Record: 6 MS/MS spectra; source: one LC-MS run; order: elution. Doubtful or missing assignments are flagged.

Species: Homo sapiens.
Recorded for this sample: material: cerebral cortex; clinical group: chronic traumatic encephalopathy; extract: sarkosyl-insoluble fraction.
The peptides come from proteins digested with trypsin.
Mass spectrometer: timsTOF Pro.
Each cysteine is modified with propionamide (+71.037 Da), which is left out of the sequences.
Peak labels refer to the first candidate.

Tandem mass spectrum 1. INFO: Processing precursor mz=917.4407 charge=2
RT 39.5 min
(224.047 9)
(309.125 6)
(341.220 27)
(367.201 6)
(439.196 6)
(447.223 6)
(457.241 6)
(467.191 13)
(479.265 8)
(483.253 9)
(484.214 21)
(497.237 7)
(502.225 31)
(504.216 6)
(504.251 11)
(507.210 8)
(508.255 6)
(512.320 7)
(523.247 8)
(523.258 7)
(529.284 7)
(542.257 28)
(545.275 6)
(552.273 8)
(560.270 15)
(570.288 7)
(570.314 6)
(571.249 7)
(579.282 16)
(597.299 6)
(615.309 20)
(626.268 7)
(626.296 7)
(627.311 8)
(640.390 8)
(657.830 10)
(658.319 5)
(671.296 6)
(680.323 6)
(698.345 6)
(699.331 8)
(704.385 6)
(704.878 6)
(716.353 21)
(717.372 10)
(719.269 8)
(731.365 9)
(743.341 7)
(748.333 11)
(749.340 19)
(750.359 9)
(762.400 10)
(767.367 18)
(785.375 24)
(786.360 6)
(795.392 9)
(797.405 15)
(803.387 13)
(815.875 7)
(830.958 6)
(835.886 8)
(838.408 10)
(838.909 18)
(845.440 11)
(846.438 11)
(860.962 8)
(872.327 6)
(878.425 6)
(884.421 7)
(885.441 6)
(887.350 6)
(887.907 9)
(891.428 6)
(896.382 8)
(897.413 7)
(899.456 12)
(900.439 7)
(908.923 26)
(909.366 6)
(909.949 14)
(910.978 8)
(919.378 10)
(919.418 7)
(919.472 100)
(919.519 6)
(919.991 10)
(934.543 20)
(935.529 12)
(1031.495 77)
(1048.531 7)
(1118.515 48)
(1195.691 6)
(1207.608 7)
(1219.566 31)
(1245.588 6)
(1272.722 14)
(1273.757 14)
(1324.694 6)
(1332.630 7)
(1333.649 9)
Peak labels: 484.214 b6-H2O; 502.225 b6; 597.299 b7-H2O; 615.309 b7; 657.830 y12-H2O^2; 658.319 y12-NH3^2; 698.345 b8-H2O; 699.331 b8-NH3; 716.353 b8; 748.333 y6; 785.375 b9-H2O; 786.360 b9-NH3; 803.387 b9; 838.408 y16^2; 838.909 y16^2 13C; 900.439 b10; 908.923 parent-NH3^2; 1031.495 y9; 1118.515 y10; 1219.566 y11; 1332.630 y12
Top candidate: SASQGALTSPSVSFSN(+0.98)HR
ID confidence: 65%
Competing matches: anything else (35%)

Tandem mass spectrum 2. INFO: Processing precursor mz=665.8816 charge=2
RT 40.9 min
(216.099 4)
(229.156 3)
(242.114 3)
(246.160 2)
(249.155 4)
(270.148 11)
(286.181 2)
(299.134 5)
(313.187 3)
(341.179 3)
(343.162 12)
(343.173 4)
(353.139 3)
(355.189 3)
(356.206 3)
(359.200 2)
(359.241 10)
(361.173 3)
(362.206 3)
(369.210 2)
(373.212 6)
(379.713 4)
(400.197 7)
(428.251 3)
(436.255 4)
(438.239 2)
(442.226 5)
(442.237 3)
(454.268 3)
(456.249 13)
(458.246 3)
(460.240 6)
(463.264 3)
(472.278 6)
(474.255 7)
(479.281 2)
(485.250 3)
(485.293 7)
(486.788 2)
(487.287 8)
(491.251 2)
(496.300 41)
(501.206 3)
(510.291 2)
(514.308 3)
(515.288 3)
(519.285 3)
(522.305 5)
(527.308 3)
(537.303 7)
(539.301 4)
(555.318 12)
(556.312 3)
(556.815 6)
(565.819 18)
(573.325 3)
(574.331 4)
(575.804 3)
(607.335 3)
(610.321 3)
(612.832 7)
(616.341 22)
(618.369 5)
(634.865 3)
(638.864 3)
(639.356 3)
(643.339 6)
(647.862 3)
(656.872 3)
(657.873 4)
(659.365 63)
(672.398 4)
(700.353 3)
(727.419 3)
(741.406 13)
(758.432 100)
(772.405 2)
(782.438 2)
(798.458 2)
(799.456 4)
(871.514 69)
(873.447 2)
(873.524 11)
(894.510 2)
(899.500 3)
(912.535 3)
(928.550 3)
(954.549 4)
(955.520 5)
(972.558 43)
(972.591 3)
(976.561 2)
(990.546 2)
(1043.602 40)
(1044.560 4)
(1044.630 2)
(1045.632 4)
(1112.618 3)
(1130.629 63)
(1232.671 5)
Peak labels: 246.160 y2; 270.148 b3-H2O; 341.179 b4-H2O; 359.241 y3; 361.173 int(TSAT); 373.212 int(SATI); 379.713 y6^2; 400.197 int(VYH); 436.255 y7^2; 442.226 b5-H2O; 460.240 b5; 479.281 y4-NH3; 485.250 int(YHLA); 486.788 y8^2; 496.300 y4; 522.305 y9^2; 555.318 b6-H2O; 556.815 y10-H2O^2; 565.819 y10^2; 573.325 b6; 607.335 y11-H2O^2; 616.341 y11^2; 656.872 parent-H2O^2; 659.365 y5; 672.398 b7; 741.406 y6-NH3; 758.432 y6; 871.514 y7; 954.549 y8-H2O; 955.520 y8-NH3; 972.558 y8; 1043.602 y9; 1112.618 y10-H2O; 1130.629 y10
Top candidate: VTSATIVYHLAR
ID confidence: 99%
Modifications: none
Elemental formula: C60H99N17O17
Intensity explained: 70%
Termini: one end was not made by the enzyme

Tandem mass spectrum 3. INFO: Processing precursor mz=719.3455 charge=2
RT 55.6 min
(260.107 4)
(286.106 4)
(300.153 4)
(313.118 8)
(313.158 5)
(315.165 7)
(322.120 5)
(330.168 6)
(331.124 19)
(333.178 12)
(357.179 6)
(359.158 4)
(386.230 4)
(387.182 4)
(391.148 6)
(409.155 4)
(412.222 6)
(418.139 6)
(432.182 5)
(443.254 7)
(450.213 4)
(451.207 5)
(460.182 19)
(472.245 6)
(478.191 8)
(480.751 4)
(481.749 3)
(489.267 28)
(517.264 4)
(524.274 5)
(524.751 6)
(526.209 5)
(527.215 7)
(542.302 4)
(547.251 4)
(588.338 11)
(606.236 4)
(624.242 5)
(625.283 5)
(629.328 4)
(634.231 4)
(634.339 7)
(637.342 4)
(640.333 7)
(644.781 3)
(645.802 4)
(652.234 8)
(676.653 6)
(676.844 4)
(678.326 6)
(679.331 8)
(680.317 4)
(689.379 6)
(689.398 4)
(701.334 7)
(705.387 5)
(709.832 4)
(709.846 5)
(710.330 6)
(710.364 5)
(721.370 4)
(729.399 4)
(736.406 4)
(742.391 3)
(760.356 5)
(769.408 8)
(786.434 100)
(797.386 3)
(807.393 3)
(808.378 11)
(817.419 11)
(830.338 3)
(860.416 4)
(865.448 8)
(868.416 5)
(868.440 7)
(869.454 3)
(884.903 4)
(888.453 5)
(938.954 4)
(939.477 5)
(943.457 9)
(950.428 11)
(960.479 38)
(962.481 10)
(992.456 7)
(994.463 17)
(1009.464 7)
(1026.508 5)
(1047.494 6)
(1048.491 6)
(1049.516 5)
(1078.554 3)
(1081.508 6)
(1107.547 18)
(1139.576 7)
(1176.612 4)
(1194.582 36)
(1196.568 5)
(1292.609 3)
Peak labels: 313.118 b3-H2O; 315.165 int(TVN); 322.120 int(FC); 331.124 b3; 409.155 int(SFC); 460.182 b4-H2O; 472.245 y4-NH3; 478.191 b4; 480.751 y8^2; 489.267 y4; 588.338 y5; 624.242 a5; 634.231 b5-H2O; 640.333 int(PTVNLD); 652.234 b5; 689.379 y6; 710.330 parent-H2O^2; 769.408 y7-NH3; 786.434 y7; 943.457 y8-NH3; 960.479 y8; 1107.547 y9; 1194.582 y10
Top candidate: N(+0.98)QSFCPTVNLDK
ID confidence: 90%
Competing matches: NQ(+0.98)SFCPTVNLDK (5%)
The doubt is over which residue is modified.
Modifications: deamidation on N1
Elemental formula: C61H96N16O22S
Intensity explained: 47%

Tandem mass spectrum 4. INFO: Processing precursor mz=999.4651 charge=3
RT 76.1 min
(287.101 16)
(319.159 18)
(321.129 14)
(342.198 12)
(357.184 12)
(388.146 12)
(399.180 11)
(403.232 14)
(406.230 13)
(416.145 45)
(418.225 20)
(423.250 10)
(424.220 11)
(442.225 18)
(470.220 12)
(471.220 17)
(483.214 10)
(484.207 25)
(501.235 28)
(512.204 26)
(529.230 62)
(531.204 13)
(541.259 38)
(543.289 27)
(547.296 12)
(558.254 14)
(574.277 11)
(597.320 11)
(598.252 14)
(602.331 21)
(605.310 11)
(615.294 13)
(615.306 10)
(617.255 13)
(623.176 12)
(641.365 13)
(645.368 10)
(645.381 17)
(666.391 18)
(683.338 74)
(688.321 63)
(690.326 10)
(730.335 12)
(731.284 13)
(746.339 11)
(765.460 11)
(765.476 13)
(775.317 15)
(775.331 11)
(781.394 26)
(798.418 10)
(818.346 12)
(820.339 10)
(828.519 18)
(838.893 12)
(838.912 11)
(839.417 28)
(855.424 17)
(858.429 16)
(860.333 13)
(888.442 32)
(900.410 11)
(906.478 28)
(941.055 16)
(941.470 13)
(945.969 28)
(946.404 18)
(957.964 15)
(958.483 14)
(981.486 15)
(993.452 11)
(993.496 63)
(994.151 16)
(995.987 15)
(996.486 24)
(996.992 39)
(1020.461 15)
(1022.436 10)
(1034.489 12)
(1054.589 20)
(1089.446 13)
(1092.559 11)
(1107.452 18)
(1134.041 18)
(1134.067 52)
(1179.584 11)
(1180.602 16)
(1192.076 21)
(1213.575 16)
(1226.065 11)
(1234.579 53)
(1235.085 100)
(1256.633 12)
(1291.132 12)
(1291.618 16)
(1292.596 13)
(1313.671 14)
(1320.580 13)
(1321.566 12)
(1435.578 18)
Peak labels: 287.101 b3; 388.146 a4; 406.230 y4; 416.145 b4; 512.204 b5-NH3; 529.230 b5; 543.289 y5; 598.252 b6-H2O; 683.338 y13^2; 731.284 b7; 781.394 y15^2; 838.912 y16^2; 860.333 b8-H2O; 888.442 y17^2; 906.478 y8; 993.452 parent-H2O^3; 993.496 y9; 995.987 y19^2; 996.486 y19^2 13C; 996.992 y19^2 13C2; 1089.446 b10-H2O; 1092.559 y10; 1107.452 b10; 1179.584 y11; 1226.065 y23-NH3^2; 1234.579 y23^2; 1235.085 y23^2 13C; 1291.132 y24^2; 1291.618 y12-NH3; 1320.580 b12; 1435.578 b13
Top candidate: N(+0.98)GNELSDFQTNVDPVGESVSYSIHSTAK
ID confidence: 95%
Modifications: deamidation on N1
Elemental formula: C127H194N34O50
Intensity explained: 43%

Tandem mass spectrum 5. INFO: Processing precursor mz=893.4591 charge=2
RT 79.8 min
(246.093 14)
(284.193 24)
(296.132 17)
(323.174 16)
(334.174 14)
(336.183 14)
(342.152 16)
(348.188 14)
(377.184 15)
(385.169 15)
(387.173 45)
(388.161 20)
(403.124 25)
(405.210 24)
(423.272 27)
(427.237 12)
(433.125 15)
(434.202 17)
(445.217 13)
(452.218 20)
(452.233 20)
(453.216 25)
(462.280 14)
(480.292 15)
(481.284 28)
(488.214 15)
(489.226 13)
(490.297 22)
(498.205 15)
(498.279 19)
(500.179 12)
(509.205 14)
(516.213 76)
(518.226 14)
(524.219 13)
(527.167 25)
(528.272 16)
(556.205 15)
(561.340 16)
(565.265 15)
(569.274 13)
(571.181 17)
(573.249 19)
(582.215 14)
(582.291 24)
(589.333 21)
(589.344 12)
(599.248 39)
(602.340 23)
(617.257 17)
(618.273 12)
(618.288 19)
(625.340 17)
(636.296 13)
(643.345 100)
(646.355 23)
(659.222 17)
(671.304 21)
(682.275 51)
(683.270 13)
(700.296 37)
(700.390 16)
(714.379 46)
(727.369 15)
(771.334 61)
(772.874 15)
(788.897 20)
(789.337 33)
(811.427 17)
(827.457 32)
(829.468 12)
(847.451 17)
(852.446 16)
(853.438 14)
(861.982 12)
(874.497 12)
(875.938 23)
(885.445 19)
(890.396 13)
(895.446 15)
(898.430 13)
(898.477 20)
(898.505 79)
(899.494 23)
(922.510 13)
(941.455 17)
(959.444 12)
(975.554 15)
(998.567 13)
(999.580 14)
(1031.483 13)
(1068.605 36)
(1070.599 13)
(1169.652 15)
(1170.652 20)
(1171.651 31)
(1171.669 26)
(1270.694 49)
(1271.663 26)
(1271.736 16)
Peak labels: 334.174 int(YGI); 348.188 int(LAY); 387.173 b3; 405.210 int(LAYG); 488.214 a4; 498.205 b4-H2O; 516.213 b4; 599.248 b5-H2O; 617.257 b5; 643.345 y5; 700.296 b6-H2O; 700.390 y13^2; 714.379 y6; 771.334 b7-H2O; 789.337 b7; 827.457 y7; 898.505 y8; 941.455 b9-H2O; 959.444 b9; 1068.605 y10; 1169.652 y11; 1170.652 y11 13C; 1270.694 y12
Top candidate: (+27.99)-LMNETTAVALAYGIYK
ID confidence: 90%
Modifications: formylation on the N-terminus
Elemental formula: C81H128N18O25S
Intensity explained: 37%

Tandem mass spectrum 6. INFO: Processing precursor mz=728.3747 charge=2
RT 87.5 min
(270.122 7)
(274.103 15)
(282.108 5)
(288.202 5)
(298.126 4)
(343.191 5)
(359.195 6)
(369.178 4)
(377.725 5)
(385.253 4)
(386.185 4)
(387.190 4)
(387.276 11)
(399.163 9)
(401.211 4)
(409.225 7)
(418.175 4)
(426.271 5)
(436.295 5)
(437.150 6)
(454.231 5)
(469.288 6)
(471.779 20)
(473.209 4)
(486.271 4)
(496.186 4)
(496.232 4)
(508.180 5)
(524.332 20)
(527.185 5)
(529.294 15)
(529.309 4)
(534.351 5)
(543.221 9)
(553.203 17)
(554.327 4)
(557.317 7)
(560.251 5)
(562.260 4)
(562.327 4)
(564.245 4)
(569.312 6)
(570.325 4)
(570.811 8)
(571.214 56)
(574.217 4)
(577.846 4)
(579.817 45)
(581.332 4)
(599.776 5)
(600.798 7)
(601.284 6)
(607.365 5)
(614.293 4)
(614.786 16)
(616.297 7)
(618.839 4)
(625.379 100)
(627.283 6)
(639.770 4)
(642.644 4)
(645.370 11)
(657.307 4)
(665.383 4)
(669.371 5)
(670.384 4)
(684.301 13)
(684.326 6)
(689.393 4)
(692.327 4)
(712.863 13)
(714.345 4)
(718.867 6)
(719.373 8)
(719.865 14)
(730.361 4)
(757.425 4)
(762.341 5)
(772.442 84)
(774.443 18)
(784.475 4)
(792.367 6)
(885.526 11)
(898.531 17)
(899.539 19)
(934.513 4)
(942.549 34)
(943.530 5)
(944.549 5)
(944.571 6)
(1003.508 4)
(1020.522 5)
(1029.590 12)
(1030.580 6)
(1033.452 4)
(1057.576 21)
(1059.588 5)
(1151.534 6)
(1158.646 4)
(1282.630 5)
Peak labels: 270.122 a2; 274.103 int(TDG); 288.202 y2; 377.725 y6-H2O^2; 386.185 int(FTH); 387.190 int(TDGL); 387.276 y3; 399.163 b3; 471.779 y8^2; 496.186 b4-H2O; 524.332 y4; 529.294 y9^2; 543.221 a5; 553.203 b5-H2O; 570.811 y10-H2O^2; 571.214 b5; 579.817 y10^2; 607.365 y5-H2O; 625.379 y5; 684.301 b6; 719.373 parent-H2O^2; 719.865 parent-NH3^2; 772.442 y6; 885.526 y7; 942.549 y8; 1057.576 y9; 1158.646 y10
Top candidate: (-18.01)-EWTDGLFTHVLR
ID confidence: 75%
Competing matches: anything else (25%)